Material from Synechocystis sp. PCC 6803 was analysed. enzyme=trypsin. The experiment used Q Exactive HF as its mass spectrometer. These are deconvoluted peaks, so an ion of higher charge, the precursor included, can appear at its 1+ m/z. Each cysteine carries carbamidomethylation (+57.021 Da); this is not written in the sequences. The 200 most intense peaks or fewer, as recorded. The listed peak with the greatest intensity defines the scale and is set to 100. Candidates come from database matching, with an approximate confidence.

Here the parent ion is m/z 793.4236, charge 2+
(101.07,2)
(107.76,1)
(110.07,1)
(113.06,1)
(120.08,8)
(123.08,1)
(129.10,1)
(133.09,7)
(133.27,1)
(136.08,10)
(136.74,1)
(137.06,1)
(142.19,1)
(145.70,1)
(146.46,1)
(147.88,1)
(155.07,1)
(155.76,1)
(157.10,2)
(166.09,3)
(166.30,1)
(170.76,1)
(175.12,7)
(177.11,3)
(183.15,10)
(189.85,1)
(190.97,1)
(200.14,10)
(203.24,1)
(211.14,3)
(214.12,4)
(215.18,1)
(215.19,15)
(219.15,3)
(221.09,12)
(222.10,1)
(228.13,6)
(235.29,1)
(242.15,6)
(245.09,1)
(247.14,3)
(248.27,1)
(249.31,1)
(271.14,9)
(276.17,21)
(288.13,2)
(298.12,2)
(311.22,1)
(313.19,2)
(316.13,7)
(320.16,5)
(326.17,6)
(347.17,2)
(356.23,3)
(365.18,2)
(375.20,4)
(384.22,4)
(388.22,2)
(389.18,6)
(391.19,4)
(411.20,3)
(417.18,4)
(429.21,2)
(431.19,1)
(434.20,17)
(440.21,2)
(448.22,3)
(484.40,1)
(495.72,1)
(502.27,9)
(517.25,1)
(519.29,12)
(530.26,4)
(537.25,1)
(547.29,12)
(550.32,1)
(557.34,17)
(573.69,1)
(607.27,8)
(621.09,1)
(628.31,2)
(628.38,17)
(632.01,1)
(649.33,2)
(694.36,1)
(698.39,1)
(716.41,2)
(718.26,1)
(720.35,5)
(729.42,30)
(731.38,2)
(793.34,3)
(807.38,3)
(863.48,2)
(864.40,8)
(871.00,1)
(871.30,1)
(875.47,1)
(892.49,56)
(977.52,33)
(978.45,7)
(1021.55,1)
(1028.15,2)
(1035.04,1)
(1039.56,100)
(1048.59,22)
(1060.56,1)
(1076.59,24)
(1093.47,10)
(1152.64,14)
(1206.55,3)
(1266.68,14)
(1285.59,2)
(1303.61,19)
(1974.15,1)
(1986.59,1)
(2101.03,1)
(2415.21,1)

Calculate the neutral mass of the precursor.
It comes to 1584.833 Da, via (m/z − 1.00728) × 2.

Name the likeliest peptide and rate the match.
YGVNIFYTAPTAIR (confidence 0.99)

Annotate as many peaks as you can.
175.12 = y1+; 557.34 = y5+; 628.38 = y6+; 729.42 = y7+; 892.49 = y8+; 1039.56 = y9+; 1152.64 = y10+; 1266.68 = y11+; 221.09 = b2+; 320.16 = b3+; 434.20 = b4+; 547.29 = b5+; 694.36 = b6+; 1021.55 = y9-H2O+; 417.18 = b4-NH3+; 530.26 = b5-NH3+; 519.29 = a5+; 129.10 = int GV-CO; 157.10 = int GV; 200.14 = int NI-CO; 214.12 = int VN; 228.13 = int NI; 271.14 = int GVN; 375.20 = int NIF; 384.22 = int GVNI; 120.08 = F immonium; 136.08 = Y immonium; 222.10 = b2+ iso1

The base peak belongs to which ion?
m/z 1039.56, ion y9+, the last 9 residues (FYTAPTAIR), charge 1+.